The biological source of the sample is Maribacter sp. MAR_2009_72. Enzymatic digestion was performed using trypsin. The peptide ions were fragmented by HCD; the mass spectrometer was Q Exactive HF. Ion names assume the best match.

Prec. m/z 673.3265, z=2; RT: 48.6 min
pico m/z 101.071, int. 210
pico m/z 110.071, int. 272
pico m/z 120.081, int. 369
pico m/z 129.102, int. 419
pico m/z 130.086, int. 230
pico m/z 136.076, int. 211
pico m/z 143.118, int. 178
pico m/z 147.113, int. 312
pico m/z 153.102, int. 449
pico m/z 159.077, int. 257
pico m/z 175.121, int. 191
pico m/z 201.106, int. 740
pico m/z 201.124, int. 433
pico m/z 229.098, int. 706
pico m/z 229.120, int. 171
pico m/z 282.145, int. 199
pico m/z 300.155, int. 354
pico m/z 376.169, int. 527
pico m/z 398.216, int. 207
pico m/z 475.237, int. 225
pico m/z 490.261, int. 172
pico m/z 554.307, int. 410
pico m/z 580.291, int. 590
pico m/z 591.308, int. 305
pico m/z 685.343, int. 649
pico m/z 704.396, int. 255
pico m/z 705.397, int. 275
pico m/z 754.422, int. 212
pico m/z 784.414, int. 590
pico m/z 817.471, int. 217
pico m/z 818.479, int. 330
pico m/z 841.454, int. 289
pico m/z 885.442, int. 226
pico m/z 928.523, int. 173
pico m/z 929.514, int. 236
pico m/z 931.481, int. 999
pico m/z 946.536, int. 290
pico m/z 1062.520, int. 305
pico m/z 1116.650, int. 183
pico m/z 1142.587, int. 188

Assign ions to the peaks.
* 147.11 = y(1) +K
* 398.22 = y(3) +NH
* 554.31 = y(5) +GV
* 685.34 = y(6) +M
* 784.41 = y(7) +V
* 931.48 = y(8) +F
* 1062.52 = y(9) +M
* 580.29 = y(10)^2+ +P
* 129.10 = y(1)-18
* 130.09 = y(1)-17
* 159.08 = a(2)
* 376.17 = int PMF
* 475.24 = int PMFV
* 110.07 = imm H
* 120.08 = imm F

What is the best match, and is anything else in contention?
DAPMFVMGVNHK (99%)

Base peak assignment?
The m/z 931.481 peak is y(8), meaning the last 8 residues (FVMGVNHK), charge 1+.

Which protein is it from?
Glyceraldehyde-3-phosphate dehydrogenase (gap, A0ABU7IWD2, Maribacter cobaltidurans), residues 126 to 137.